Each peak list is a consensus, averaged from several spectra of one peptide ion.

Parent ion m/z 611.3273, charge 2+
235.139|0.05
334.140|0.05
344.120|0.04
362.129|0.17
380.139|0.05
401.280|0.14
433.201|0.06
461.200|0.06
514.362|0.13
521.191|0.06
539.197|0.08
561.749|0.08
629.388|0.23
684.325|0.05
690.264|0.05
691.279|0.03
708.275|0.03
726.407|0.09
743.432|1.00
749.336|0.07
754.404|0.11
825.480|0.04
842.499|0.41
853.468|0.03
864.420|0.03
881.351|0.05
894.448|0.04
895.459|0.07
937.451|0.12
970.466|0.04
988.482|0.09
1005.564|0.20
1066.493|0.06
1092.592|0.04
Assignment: ESYVNDLLLR
ID confidence: 99%
Molecular formula: C54H88N14O18; Matched intensity: 69%; Backbone bonds with an ion: 7 of 9
Interpreted peaks:
* 401.280 = y3
* 514.362 = y4
* 629.388 = y5
* 743.432 = y6
* 842.499 = y7
* 1005.564 = y8
* 1092.592 = y9
* 380.139 = b3
* 708.275 = b6
* 726.407 = y6-NH3
* 825.480 = y7-NH3
* 362.129 = b3-H2O
* 461.200 = b4-H2O
* 690.264 = b6-H2O
* 691.279 = b6-H2O+i

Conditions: Sample from Zea mays. Fragmentation = CID.